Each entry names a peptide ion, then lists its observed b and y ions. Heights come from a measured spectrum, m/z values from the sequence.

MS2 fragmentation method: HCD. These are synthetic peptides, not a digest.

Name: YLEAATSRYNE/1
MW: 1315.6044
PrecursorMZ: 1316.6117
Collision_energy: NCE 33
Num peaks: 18
262.1034 3 y2
277.1547 32 b2
406.1973 35 b3
425.1667 10 y3
477.2344 25 b4
548.2715 16 b5
581.2678 15 y4
649.3192 10 b6
668.2998 18 y5
736.3512 4 b7
769.3475 10 y6
840.3846 11 y7
892.4523 40 b8
911.4218 100 y8
1040.4644 5 y9
1055.5156 7 b9
1153.5483 6 y10
1169.5586 29 b10

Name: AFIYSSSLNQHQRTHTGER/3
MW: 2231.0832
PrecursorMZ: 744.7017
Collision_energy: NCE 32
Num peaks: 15
175.1190 18 y1
219.1128 60 b2
332.1969 16 b3
561.2816 6 y9 2+
625.3109 8 y10 2+
682.3323 9 y11 2+
700.3373 9 y6
738.8744 8 y12 2+
782.3904 20 y13 2+
817.4077 6 b14 2+
825.9064 34 y14 2+
869.4224 83 y15 2+
869.4404 83 b8
950.9540 100 y16 2+
1007.4961 31 y17 2+

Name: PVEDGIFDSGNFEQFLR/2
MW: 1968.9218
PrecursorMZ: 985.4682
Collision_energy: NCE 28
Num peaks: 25
175.1190 16 y1
197.1284 35 b2
288.2030 10 y2
326.1711 47 b3
435.2714 13 y3
441.1980 49 b4
498.2195 39 b5
563.3300 18 y4
611.3035 41 b6
692.3726 10 y5
758.3719 12 b7
839.4410 10 y6
873.3989 17 b8
887.4076 6 y15 2+
953.4839 8 y7
960.4309 4 b9
1010.5054 22 y8
1097.5375 52 y9
1212.5643 47 y10
1359.6328 100 y11
1407.6063 3 b13
1472.7168 12 y12
1529.7383 22 y13
1644.7653 17 y14
1773.8079 11 y15

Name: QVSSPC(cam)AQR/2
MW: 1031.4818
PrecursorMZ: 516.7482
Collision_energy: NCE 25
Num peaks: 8
175.1190 9 y1
228.1343 29 b2
303.1775 12 y2
316.1527 66 y5 2+
359.6687 21 y6 2+
631.2980 98 y5
718.3301 14 y6
805.3621 100 y7

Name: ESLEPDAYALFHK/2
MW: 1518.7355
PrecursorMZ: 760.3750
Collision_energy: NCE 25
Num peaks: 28
147.1128 2 y1
217.0819 7 b2
284.1717 4 y2
330.1660 14 b3
425.2345 1 y7 2+
431.2401 5 y3
459.2086 19 b4
482.7480 1 y8 2+
531.2744 31 y9 2+
544.3242 3 y4
556.2613 1 b5
595.7957 4 y10 2+
615.3613 5 y5
652.3377 5 y11 2+
671.2883 1 b6
695.8537 3 y12 2+
778.4246 5 y6
849.4617 6 y7
905.3887 1 b8
964.4887 3 y8
976.4258 1 b9
1061.5415 100 y9
1089.5099 1 b10
1190.5841 9 y10
1236.5782 1 b11
1303.6681 2 y11
1373.6372 1 b12
1390.7002 1 y12

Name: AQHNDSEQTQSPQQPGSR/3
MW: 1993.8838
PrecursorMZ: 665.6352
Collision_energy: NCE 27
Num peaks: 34
175.1190 2 y1
200.1030 2 b2
208.6162 3 y4 2+
262.1510 2 y2
319.1725 2 y3
337.1619 3 b3
385.2012 57 y7 2+
391.6568 5 b7 2+
416.2252 61 y4
428.7172 21 y8 2+
451.2048 2 b4
455.6861 11 b8 2+
492.7465 3 y9 2+
506.2100 17 b9 2+
543.2703 3 y10 2+
544.2838 14 y5
566.2318 5 b5
570.2393 10 b10 2+
613.7552 22 b11 2+
653.2638 6 b6
672.3423 7 y6
726.3109 4 b13 2+
769.3951 100 y7
782.3064 16 b7
790.3402 6 b14 2+
856.4272 61 y8
898.4013 2 y16 2+
910.3649 25 b8
984.4857 16 y9
1011.4126 12 b9
1085.5334 7 y10
1139.4712 10 b10
1226.5032 17 b11
1451.6146 2 b13

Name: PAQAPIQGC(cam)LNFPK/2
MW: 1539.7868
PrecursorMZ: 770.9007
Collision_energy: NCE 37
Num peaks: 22
147.1128 6 y1
169.0972 27 b2
244.1656 38 y2
297.1557 100 b3
368.1928 28 b4
391.2340 10 y3
465.2456 6 b5
482.2395 1 y8 2+
505.2769 11 y4
578.3297 5 b6
587.3079 4 y10 2+
618.3610 6 y5
622.8264 1 y11 2+
706.3882 2 b7
778.3916 5 y6
835.4131 22 y7
923.4404 1 b9
963.4717 15 y8
1036.5244 1 b10
1076.5558 6 y9
1173.6085 38 y10
1244.6456 7 y11

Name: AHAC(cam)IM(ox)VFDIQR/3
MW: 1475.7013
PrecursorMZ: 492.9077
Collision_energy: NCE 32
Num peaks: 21
175.1190 19 y1
208.6344 1 y3 2+
209.1033 20 b2
220.5892 1 b4 2+
277.1312 9 b5 2+
280.1404 12 b3
303.1775 11 y2
339.6821 3 y5 2+
350.6489 23 b6 2+
400.1831 1 b7 2+
416.2616 59 y3
440.1711 40 b4
462.7340 1 y7 2+
531.2885 91 y4
553.2551 78 b5
678.3569 100 y5
700.2905 47 b6
777.4254 59 y6
799.3589 16 b7
924.4608 2 y7
1061.4543 1 b9